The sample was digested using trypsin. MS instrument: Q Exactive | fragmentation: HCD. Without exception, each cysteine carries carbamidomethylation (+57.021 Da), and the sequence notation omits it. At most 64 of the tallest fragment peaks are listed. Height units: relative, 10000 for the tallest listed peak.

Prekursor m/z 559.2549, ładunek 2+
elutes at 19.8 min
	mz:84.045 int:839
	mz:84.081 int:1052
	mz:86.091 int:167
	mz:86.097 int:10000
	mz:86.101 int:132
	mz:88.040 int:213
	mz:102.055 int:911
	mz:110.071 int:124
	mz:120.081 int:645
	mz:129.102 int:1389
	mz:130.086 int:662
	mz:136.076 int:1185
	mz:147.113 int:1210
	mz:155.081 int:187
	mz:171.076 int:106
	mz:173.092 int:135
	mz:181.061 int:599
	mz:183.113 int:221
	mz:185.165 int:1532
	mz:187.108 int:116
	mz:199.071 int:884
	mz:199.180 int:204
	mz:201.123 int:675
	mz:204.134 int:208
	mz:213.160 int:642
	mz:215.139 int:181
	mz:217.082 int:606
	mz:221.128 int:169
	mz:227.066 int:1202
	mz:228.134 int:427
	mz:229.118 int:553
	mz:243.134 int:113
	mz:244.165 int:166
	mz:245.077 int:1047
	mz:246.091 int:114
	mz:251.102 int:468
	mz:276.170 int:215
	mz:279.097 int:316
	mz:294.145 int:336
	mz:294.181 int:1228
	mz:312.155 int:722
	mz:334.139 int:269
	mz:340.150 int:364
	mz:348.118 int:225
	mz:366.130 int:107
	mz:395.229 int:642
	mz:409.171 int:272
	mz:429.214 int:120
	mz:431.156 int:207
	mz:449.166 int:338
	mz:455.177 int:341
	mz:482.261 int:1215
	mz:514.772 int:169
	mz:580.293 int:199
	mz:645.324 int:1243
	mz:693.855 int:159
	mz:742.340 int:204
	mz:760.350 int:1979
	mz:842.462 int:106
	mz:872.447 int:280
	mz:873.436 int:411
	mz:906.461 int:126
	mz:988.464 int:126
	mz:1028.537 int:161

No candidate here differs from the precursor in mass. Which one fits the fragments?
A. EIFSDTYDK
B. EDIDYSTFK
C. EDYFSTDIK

Best fit: B

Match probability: 0.99
Matched peaks:
E-H2O immonium: 84.045
K-NH3 immonium: 84.081
L/I immonium: 86.097
D immonium: 88.040
a1: 102.055
F immonium: 120.081
y1-H2O: 129.102
y1-NH3: 130.086
Y immonium: 136.076
y1: 147.113
internal DI-CO: 201.123
a2: 217.082
b2-H2O: 227.066
internal DI: 229.118
b2: 245.077
internal YS: 251.102
y2-H2O: 276.170
internal DY: 279.097
y2: 294.181
b3-H2O: 340.150
internal DYS-H2O: 348.118
internal DYS: 366.130
y3: 395.229
b4-H2O: 455.177
y4: 482.261
y5: 645.324
y6-H2O: 742.340
y6: 760.350
y7: 873.436
y8: 988.464